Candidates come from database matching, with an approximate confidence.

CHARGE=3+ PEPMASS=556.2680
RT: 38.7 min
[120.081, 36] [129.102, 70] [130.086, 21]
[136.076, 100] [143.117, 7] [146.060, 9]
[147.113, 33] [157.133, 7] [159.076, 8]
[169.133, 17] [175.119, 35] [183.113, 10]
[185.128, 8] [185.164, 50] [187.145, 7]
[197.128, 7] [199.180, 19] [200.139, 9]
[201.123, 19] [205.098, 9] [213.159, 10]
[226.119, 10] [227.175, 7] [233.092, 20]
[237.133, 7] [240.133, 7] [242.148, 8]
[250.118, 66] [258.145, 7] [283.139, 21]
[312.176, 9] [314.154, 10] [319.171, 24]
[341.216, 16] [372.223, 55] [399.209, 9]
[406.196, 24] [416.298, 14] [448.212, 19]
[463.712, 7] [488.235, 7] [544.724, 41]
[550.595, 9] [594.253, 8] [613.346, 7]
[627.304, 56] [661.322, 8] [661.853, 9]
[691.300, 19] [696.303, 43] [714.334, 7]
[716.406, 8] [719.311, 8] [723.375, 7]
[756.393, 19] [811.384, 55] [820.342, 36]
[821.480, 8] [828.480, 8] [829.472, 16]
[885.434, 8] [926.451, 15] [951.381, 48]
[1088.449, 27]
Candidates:
  VLQVDADDPSPMSHR, 99%
PTMs: none | Theoretical neutral mass: 1665.7781 Da | Precursor mass error: +2.5 ppm | Share of listed intensity explained: 23% | Bond coverage: 9 of 14 | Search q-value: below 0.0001 | Protein: Enhancer of mRNA-decapping protein 4 (A0A7M7QHE3) | Residues: 152-166 | Organism: Nasonia vitripennis | Measured neutral mass: 1665.782 Da
Fragment matches: {"y5": 627.304, "y7": 811.384, "a2": 185.164, "y1": 175.119, "y7++": 406.196, "b3": 341.216, "y5++": 314.154, "b2": 213.159, "y2": 312.176, "y3": 399.209, "precursor-NH3+++": 550.595, "y13-NH3++": 719.311, "y6": 714.334, "y8++": 463.712}

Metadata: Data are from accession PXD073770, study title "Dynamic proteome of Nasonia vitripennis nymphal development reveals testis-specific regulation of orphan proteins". The sample was sourced from Nasonia vitripennis. Proteolysis: trypsin. The instrument was Q Exactive HF.